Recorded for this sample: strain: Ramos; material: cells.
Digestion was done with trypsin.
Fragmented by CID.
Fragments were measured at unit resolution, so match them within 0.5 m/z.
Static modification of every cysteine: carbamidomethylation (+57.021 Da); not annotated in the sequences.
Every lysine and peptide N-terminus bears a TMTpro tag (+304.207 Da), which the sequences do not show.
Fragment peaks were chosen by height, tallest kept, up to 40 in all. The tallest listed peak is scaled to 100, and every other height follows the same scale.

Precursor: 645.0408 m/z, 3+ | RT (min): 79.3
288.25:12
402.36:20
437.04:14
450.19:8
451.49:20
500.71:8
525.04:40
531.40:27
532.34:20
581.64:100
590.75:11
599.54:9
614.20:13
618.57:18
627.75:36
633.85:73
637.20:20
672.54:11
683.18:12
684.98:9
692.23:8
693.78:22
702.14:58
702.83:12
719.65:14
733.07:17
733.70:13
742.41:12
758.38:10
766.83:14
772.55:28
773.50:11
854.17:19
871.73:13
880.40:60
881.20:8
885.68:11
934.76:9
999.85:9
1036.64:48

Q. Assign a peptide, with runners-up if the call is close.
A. LTVTSQNLQLENLR
How sure: confident

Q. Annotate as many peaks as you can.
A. 581.64 = b8²⁺, 880.40 = b13²⁺, 702.14 = b10²⁺, 525.04 = b7²⁺, 772.55 = y6, 531.40 = y4, 402.36 = y3, 618.57 = b3, 766.83 = b11²⁺, 719.65 = b4, 288.25 = y2, 773.50 = y6 isotope, 885.68 = y7, 758.38 = y13²⁺, 934.76 = b6, 500.71 = y8²⁺